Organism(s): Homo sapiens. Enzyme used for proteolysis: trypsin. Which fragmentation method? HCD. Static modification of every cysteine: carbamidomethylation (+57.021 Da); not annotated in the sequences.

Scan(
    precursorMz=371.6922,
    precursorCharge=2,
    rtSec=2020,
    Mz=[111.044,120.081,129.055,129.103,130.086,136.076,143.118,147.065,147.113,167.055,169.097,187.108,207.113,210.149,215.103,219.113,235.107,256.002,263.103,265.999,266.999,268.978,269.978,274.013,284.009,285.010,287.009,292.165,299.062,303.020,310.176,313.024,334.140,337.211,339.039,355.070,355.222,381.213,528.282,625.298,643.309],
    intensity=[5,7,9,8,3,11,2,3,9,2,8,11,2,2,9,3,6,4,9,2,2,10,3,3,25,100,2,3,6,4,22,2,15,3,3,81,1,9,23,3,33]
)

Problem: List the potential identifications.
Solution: VDFAYK
Confidence in the match: 99%

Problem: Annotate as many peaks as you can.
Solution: 643.31 -> y5; 528.28 -> y4; 310.18 -> y2; 334.14 -> int DFA; 187.11 -> a2; 136.08 -> Imm-Y; 147.11 -> y1; 381.21 -> y3; 215.10 -> b2; 129.10 -> y1-H2O; 120.08 -> Imm-F; 292.17 -> y2-H2O; 625.30 -> y5-H2O; 130.09 -> y1-NH3

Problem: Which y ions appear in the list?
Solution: y1, y2, y3, y4 and y5.

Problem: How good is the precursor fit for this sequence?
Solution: Error in ppm: +0.1 (calculated m/z 371.6921).

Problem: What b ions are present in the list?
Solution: b2.